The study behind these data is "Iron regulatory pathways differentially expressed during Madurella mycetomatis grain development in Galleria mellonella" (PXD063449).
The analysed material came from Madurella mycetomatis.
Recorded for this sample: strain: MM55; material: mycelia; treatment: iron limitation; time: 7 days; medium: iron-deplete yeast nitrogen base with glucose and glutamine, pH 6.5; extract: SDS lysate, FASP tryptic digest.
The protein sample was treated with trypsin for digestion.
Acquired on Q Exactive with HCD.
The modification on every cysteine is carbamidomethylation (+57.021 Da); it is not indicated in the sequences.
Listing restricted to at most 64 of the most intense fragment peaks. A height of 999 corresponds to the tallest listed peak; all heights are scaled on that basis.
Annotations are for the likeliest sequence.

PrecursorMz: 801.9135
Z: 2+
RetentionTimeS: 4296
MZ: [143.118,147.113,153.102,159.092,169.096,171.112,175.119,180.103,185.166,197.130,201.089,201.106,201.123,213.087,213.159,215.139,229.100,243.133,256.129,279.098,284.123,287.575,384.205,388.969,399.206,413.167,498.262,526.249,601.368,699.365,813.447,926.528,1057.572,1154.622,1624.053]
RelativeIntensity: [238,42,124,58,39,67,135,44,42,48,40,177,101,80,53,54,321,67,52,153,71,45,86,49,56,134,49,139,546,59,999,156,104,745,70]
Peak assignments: 175.119 [y1], 601.368 [y5], 813.447 [y7], 926.528 [y8], 1057.572 [y9], 1154.622 [y10], 171.112 [b2], 699.365 [y6-NH3], 153.102 [b2-H2O], 143.118 [a2], 201.106 [internal PM-CO], 213.087 [internal DP], 215.139 [internal EI-CO], 229.100 [internal PM], 243.133 [internal EI], 279.098 [internal YD], 284.123 [internal PDA], 413.167 [internal PDAE], 526.249 [internal PDAEI]
Possible peptides:
* GLYDPMIPDAEIIR [0.99]
Modified residues: none
Calculated monoisotopic mass: 1601.8123 Da
Precursor mass error: +0.1 ppm
Bonds covered: 7 of 13
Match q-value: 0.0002
From protein: histidine--tRNA ligase (MMYC01_200543, A0A175WIG8)
Measured neutral mass: 1601.812 Da
Specificity: one end was not made by the enzyme